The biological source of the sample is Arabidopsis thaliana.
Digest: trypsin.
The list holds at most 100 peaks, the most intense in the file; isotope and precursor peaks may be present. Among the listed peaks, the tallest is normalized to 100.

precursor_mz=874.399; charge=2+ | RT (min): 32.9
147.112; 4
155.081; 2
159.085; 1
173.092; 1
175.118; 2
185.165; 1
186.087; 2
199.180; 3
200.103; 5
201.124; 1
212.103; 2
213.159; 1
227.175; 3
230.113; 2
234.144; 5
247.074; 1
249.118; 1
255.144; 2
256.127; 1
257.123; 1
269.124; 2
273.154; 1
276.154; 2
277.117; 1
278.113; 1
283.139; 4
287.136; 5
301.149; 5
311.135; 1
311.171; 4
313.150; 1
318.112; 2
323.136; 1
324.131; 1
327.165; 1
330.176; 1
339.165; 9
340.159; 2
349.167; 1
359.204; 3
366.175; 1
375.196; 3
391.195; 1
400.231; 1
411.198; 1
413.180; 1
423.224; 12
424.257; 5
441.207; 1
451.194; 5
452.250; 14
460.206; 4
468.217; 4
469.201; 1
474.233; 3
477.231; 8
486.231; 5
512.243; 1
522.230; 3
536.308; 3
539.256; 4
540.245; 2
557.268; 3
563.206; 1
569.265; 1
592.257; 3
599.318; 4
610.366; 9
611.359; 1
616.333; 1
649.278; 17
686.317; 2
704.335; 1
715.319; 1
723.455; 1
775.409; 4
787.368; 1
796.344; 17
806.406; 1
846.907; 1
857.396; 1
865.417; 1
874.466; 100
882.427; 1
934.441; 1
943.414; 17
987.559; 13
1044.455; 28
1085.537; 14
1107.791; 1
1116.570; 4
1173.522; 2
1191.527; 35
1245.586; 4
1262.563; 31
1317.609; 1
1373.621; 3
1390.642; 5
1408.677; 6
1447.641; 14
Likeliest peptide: AGATGQAFTFFGDQDSK [0.99]
Modified residues: none; Calculated mass: 1746.7849 Da; Explained intensity: 48%; Observed mass: 1746.783 Da; Stretches of unproven order: A1-A3
Explained peaks: 147.11 (y1) | 155.08 (int(AT-H2O)) | 173.09 (int(AT)) | 186.09 (int(GQ)) | 200.10 (b3) | 212.10 (int(GAT-H2O)) | 230.11 (int(GAT)) | 234.14 (y2) | 257.12 (int(GQA)) | 269.12 (int(TGQ-H2O)) | 273.15 (a4) | 283.14 (b4-H2O) | 287.14 (int(TGQ)) | 301.15 (b4) | 340.16 (b5-H2O) | 349.17 (y3) | 460.21 (y4-NH3) | 468.22 (b6-H2O) | 469.20 (b6-NH3) | 477.23 (y4) | 486.23 (b6) | 539.26 (b7-H2O) | 540.25 (b7-NH3) | 557.27 (b7) | 592.26 (y5) | 649.28 (y6) | 686.32 (b8-H2O) | 704.34 (b8) | 715.32 (y13-H2O^2) | 787.37 (b9-H2O) | 796.34 (y7) | 934.44 (b10-H2O) | 943.41 (y8) | 1044.46 (y9) | 1173.52 (y10-H2O) | 1191.53 (y10) | 1262.56 (y11) | 1390.64 (y12) | 1447.64 (y13)